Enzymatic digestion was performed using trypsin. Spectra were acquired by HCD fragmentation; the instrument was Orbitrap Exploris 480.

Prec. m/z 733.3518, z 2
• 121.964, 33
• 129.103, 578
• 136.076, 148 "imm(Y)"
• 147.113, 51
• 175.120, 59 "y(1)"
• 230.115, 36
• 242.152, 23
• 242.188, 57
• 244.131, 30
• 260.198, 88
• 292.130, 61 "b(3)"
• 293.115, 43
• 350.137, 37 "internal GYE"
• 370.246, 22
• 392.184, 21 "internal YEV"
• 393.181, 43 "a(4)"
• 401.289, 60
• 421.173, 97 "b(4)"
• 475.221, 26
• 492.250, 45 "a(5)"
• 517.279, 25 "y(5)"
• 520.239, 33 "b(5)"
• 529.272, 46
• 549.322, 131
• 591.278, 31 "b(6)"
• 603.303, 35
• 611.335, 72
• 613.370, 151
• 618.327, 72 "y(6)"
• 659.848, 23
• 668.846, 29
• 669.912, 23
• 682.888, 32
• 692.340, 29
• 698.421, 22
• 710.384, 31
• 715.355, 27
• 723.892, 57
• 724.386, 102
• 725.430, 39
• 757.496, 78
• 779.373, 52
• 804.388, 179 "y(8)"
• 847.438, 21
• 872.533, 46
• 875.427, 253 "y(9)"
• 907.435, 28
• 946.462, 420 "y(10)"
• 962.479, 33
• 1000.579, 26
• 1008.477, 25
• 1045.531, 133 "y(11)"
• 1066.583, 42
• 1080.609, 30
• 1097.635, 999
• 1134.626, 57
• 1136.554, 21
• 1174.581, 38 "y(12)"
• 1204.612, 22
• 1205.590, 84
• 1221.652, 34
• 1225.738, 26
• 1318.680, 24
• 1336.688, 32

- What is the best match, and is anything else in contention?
  AGYEVAAADTAEAAR
Chance of being right: 0.99
Probable co-eluting peptide: AGLKPQDKLDIIR [z=2] - b(3) 242.15, b(4) 370.25, y(3) 401.29, b(7) 710.38, y(6) 757.50, y(8) 1000.58, y(9) 1097.64, y(10) 1225.74